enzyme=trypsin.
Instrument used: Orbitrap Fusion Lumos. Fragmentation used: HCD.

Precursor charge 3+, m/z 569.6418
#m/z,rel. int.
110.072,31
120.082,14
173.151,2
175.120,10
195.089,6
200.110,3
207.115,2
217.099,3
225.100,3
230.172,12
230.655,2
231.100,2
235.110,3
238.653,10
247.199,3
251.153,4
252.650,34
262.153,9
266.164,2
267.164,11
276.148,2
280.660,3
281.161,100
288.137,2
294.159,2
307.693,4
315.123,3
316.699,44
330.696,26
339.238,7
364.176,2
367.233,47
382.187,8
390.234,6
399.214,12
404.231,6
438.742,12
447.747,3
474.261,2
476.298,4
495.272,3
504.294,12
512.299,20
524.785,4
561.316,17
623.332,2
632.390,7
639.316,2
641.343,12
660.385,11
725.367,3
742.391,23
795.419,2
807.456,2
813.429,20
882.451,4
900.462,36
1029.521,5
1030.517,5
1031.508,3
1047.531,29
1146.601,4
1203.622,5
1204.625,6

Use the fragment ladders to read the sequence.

The precursor at m/z 569.6418 with charge 3+ has a neutral mass of 1705.904 Da.

y series, C-terminal residue first, counted from water plus a proton (19.018):
y1 175.120: +156.102 = R
y2 262.153: +87.033 = S
y3 399.214: +137.061 = H
y4 512.299: +113.085 = L/I
y5 641.343: +129.044 = E
y6 742.391: +101.048 = T
y7 813.429: +71.038 = A
y8 900.462: +87.033 = S
y9 1047.531: +147.069 = F
y10 1146.601: +99.070 = V
y11 1203.622: +57.021 = G
Delta mass, final y ion to intact peptide (MH+): 503.29 = possibly H + H, after taking off the terminal +229.16

b series, reading in from the N-terminus, initial value a proton (1.007):
b1 367.233: +366.226 = H with the terminal +229.16
b2 504.294: +137.061 = H
b3 561.316: +57.022 = G
b4 660.385: +99.069 = V
b5 807.456: +147.071 = F

[+229.1629]-HHGVFSATELHSR matches; calculated mass 1705.885 Da. The steps do not tell L from I, so the letters chosen there are not shown by the ladders.

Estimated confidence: near certain
Peak assignments: y1 (175.120) | y2 (262.153) | y3 (399.214) | y3 2+ (200.110) | y4 (512.299) | y5 (641.343) | y6 (742.391) | y7 (813.429) | y8 (900.462) | y9 (1047.531) | y10 (1146.601) | y11 (1203.622) | b1 (367.233) | b2 (504.294) | b2 2+ (252.650) | b3 (561.316) | b3 2+ (281.161) | b4 (660.385) | b4 2+ (330.696) | b5 (807.456) | b5 2+ (404.231) | b6 2+ (447.747) | y3-NH3 (382.187) | y4-NH3 (495.272) | y5-H2O (623.332) | y6-NH3 (725.367) | y7-H2O (795.419) | y8-H2O (882.451) | y9-H2O (1029.521) | b6-H2O 2+ (438.742) | b7-H2O 2+ (474.261) | b8-H2O 2+ (524.785) | a1 (339.238) | a2 (476.298) | a4 (632.390) | internal-HG (195.089) | internal-FS-CO (207.115) | internal-FS-H2O (217.099) | internal-HS (225.100) | internal-TE (231.100) | internal-FS (235.110) | internal-LH (251.153) | internal-HGV (294.159) | imm H (110.072) | imm F (120.082) | tag ion (230.172) | y9-H2O M+1 (1030.517) | y11 M+1 (1204.625)